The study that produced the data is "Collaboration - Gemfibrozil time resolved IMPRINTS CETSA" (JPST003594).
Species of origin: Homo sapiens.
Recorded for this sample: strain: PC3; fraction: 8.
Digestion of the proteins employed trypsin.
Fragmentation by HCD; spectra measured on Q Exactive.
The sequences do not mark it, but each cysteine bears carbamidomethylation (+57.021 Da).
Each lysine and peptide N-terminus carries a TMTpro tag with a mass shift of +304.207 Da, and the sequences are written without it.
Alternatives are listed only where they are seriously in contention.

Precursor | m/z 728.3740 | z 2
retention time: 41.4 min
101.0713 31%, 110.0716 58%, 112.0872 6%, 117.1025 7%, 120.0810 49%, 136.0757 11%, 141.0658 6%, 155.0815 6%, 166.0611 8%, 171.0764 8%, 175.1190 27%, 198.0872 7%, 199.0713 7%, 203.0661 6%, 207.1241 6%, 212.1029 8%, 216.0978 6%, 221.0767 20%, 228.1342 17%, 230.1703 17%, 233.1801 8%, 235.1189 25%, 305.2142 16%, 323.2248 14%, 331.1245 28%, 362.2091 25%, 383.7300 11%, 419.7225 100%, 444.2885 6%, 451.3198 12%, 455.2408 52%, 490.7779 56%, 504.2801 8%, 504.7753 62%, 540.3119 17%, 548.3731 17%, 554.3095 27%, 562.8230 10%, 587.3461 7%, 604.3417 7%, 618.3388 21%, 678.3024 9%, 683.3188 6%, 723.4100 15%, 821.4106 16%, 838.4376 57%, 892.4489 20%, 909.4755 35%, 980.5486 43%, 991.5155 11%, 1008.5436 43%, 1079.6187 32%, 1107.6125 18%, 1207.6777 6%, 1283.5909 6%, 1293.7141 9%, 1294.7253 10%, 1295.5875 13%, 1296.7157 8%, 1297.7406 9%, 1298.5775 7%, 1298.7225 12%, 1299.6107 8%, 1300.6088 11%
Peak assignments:
101.07  Q immonium
112.09  R-NH3 immonium
120.08  F immonium
203.07  y2-H2O+
221.08  y2+
305.21  cleaved tag
331.12  y3-H2O+
455.24  b5++
504.78  b6++
554.31  b7++
618.34  b8++
723.41  b3+
821.41  b4-NH3+
838.44  b4+
892.45  b5-NH3+
909.48  b5+
980.55  a6+
991.52  b6-NH3+
1008.54  b6+
1079.62  a7+
1107.61  b7+
Candidate: RFDDAVVQSD, probability 99%
Mods: only the fixed ones
Chemical formula: C56[13C]7H99N15[15N]2O22
Precursor error: +0.6 ppm
Explained intensity: 49%
Bond coverage: 6 of 9
Protein match: Heat shock cognate 71 kDa protein (HSPA8, P11142)
Protein positions: 77-86
Organism: Homo sapiens
Residues the ladder does not order: R1-D3, S9-D10